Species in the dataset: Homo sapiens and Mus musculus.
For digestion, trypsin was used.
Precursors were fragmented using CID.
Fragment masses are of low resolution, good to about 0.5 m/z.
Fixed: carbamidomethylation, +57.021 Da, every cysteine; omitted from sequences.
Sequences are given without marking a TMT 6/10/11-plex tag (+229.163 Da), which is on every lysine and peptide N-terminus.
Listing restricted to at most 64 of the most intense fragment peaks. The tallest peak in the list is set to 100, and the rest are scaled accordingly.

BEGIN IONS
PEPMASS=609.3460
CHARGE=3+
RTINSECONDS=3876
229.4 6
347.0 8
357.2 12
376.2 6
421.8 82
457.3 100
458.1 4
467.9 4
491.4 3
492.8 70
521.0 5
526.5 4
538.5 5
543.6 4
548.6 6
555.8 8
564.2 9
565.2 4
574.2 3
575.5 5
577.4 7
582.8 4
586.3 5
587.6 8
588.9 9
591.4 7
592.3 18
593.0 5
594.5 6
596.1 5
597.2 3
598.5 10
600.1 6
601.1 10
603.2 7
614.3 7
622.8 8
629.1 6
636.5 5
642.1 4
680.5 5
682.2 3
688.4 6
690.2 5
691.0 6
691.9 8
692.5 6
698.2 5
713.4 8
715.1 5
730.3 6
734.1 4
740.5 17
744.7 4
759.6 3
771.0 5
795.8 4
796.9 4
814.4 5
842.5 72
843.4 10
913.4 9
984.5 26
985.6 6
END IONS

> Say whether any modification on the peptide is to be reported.
The answer is no.

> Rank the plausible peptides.
#1 TVLAVEAAPGELVGDR (prob. 0.99)

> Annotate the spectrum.
y3 = 347.0, b5++ = 357.2, y8++ = 421.8, y9++ = 457.3, y10++ or b8++ = 492.8, b4 = 614.3, y6 = 688.4, b5 = 713.4, b13++ = 740.5, b6 = 842.5, b6 iso1 = 843.4, y9 or b7 = 913.4, y10 or b8 = 984.5

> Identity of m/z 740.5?
You are looking at b13++ at m/z 740.5, which corresponds to the first 13 residues (TVLAVEAAPGELV), charge 2+.

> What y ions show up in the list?
y3, y6, y8 and y9.

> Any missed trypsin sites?
No site was missed.